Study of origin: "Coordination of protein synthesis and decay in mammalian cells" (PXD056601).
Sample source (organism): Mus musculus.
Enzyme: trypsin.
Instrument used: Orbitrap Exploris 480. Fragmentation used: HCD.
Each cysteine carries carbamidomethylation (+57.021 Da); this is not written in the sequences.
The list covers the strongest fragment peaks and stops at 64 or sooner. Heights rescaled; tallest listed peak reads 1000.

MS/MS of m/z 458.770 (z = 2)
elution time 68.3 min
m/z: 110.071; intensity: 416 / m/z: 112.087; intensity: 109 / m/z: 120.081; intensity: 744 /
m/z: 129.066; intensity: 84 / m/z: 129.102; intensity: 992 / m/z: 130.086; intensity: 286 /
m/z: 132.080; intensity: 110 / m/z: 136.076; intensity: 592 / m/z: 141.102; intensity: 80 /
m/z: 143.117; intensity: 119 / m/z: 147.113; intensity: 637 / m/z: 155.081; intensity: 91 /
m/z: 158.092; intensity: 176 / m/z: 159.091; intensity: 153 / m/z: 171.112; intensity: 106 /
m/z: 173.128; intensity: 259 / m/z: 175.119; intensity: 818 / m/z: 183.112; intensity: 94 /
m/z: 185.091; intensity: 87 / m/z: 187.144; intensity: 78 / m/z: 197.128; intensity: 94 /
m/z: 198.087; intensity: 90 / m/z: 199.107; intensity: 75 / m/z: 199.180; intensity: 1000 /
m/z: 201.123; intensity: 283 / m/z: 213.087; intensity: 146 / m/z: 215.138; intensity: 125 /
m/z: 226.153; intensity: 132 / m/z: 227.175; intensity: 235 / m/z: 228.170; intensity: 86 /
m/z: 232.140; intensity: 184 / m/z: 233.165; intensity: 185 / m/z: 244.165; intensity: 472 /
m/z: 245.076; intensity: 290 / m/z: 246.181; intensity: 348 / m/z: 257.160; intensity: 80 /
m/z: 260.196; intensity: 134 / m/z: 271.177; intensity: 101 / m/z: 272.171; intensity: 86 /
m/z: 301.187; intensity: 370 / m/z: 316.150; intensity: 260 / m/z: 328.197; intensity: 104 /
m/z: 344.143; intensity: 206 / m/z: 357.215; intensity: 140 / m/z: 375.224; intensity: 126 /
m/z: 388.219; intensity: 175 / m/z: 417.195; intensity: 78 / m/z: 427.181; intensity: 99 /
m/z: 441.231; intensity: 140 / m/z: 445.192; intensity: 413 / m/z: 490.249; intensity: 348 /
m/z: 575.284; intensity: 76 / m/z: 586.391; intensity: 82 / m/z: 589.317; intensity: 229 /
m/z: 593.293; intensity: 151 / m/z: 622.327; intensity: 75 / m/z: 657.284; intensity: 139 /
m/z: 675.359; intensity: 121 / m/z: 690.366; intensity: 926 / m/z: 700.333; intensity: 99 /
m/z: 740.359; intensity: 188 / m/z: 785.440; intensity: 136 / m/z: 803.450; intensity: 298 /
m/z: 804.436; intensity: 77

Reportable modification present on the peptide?
Negative.

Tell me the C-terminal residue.
The residue is lysine (K).

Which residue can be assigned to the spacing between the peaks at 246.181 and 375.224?
Observed 129.043, residue mass 129.043, matched to glutamate (E).

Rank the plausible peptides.
ILTVDEVK
Probability correct: 0.99
Next best: none

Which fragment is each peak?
[(147.113, "y1 +K"), (246.181, "y2 +V"), (375.224, "y3 +E"), (490.249, "y4 +D"), (589.317, "y5 +V"), (690.366, "y6 +T"), (803.450, "y7 +L"), (227.175, "b2 +IL"), (129.102, "y1-H2O"), (130.086, "y1-NH3"), (228.170, "y2-H2O"), (357.215, "y3-H2O"), (785.440, "y7-H2O"), (199.180, "a2"), (316.150, "internal-TVD"), (344.143, "internal-VDE"), (445.192, "internal-TVDE")]

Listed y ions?
y1, y2, y3, y4, y5, y6 and y7.

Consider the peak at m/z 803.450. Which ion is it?
mz=803.450; ion=y7; description=the last 7 residues (LTVDEVK), charge 1+

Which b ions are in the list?
b2.